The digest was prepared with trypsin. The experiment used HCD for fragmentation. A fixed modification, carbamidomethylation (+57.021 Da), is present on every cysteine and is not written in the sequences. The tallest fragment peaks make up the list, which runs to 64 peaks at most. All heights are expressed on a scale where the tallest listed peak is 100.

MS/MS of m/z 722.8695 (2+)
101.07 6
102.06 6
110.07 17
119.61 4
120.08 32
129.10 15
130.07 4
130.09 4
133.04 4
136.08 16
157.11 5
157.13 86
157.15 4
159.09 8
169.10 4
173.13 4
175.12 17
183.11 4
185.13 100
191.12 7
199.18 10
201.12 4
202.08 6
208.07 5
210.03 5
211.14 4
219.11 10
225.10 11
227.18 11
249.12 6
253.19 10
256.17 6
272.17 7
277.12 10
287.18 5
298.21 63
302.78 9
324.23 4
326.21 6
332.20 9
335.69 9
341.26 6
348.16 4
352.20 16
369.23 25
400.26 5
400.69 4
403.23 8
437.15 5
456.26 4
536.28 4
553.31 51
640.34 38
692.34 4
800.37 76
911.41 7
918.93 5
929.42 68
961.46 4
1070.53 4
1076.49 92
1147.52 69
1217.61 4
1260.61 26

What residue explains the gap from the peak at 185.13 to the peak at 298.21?
Delta = 113.08; match: leucine or isoleucine (L/I) (residue mass 113.08).

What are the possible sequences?
AILAFECSPSPPR
Reliability: 99%

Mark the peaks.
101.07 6 n/a
102.06 6 immonium E
110.07 17 n/a
119.61 4 n/a
120.08 32 immonium F
129.10 15 n/a
130.07 4 n/a
130.09 4 n/a
133.04 4 immonium C(cam)
136.08 16 n/a
157.11 5 y(1)-H2O+
157.13 86 a(2)+
157.15 4 n/a
159.09 8 n/a
169.10 4 n/a
173.13 4 n/a
175.12 17 y(1)+
183.11 4 n/a
185.13 100 b(2)+
191.12 7 int AF-CO
199.18 10 int IL-CO
201.12 4 n/a
202.08 6 n/a
208.07 5 n/a
210.03 5 n/a
211.14 4 n/a
219.11 10 int AF
225.10 11 n/a
227.18 11 int IL
249.12 6 int FE-CO
253.19 10 n/a
256.17 6 n/a
272.17 7 y(2)+
277.12 10 int FE
287.18 5 n/a
298.21 63 b(3)+
302.78 9 n/a
324.23 4 n/a
326.21 6 n/a
332.20 9 int LAF
335.69 9 n/a
341.26 6 n/a
348.16 4 int AFE
352.20 16 y(3)-NH3+
369.23 25 y(3)+
400.26 5 n/a
400.69 4 y(7)++
403.23 8 n/a
437.15 5 int FEC
456.26 4 y(4)+
536.28 4 y(5)-NH3+
553.31 51 y(5)+
640.34 38 y(6)+
692.34 4 n/a
800.37 76 y(7)+
911.41 7 y(8)-H2O+
918.93 5 n/a
929.42 68 y(8)+
961.46 4 n/a
1070.53 4 n/a
1076.49 92 n/a
1147.52 69 y(10)+
1217.61 4 n/a
1260.61 26 y(11)+

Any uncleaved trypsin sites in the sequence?
The peptide contains none.

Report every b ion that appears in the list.
b2 and b3.